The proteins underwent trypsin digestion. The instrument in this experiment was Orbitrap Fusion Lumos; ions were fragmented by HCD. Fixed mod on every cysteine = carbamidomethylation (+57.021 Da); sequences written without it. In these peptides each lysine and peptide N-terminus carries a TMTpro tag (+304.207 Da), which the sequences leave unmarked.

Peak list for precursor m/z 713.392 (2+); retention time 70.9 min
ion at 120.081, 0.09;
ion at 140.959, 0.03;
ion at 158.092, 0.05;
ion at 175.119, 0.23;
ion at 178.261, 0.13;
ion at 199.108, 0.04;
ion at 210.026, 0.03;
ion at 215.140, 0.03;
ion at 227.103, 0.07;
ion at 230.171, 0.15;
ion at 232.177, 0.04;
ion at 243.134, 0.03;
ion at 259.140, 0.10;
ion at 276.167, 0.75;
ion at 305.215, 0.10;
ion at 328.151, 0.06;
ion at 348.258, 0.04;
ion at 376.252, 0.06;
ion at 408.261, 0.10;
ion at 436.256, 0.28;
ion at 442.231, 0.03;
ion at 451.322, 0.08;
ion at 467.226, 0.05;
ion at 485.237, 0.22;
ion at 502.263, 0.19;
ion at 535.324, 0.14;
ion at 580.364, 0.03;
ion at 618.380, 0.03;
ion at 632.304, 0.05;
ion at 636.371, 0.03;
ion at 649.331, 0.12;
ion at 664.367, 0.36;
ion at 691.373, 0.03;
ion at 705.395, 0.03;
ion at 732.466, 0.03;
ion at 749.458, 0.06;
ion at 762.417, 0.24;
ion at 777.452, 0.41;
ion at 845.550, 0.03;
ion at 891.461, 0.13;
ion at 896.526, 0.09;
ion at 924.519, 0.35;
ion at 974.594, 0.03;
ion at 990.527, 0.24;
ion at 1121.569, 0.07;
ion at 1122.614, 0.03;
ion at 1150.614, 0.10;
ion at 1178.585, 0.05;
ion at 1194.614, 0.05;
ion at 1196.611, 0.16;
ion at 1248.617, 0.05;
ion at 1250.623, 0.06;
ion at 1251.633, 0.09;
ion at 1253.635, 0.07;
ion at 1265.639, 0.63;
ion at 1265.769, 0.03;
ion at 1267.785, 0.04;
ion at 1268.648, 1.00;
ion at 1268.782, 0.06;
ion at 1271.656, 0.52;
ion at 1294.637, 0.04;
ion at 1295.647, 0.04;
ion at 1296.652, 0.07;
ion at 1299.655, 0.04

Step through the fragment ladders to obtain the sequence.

Since the precursor at m/z 713.392 has charge 2+, its neutral mass is 1424.769 Da.

The y-ion series, read from the C-terminus, with a start of 19.018 (water plus a proton):
y1 175.119: +156.101 = R
y2 276.167: +101.048 = T
y4 502.263: +226.096 = possibly E + P
y5 649.331: +147.068 = F
y6 762.417: +113.086 = L/I
y7 891.461: +129.044 = E
y8 990.527: +99.066 = V
Gap between the last y ion and the whole peptide (MH+): 435.25 = M with the terminal +304.21

b ladder from the N-terminus, baseline proton = 1.007:
b1 436.256: +435.249 = M with the terminal +304.21
b2 535.324: +99.068 = V
b3 664.367: +129.043 = E
b4 777.452: +113.085 = L/I
b5 924.519: +147.067 = F
b7 1150.614: +226.095 = possibly E + P
Difference between MH+ less water and the last b ion: 257.15 = possibly R + T

Putting the steps together: MVELF<226.095>TR. This is not a full sequence. L is written for L/I.

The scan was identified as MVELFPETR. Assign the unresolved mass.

The gap of 226.095 is PE, calculated 226.095.
Whole peptide: calculated 1424.766 Da, measured 1424.769.

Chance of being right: 99%
Explained peaks:
| m/z | ion |
|---|---|
| 120.081 | F immonium |
| 158.092 | y1-NH3 |
| 175.119 | y1 |
| 199.108 | internal PE-CO |
| 215.140 | internal EL-CO |
| 227.103 | internal PE |
| 243.134 | internal EL |
| 259.140 | y2-NH3 |
| 276.167 | y2 |
| 305.215 | intact tag |
| 328.151 | internal PET |
| 408.261 | a1 |
| 436.256 | b1 |
| 485.237 | y4-NH3 |
| 502.263 | y4 |
| 535.324 | b2 |
| 632.304 | y5-NH3 |
| 636.371 | a3 |
| 649.331 | y5 |
| 664.367 | b3 |
| 749.458 | a4 |
| 762.417 | y6 |
| 777.452 | b4 |
| 891.461 | y7 |
| 896.526 | a5 |
| 924.519 | b5 |
| 990.527 | y8 |
| 1122.614 | a7 |
| 1150.614 | b7 |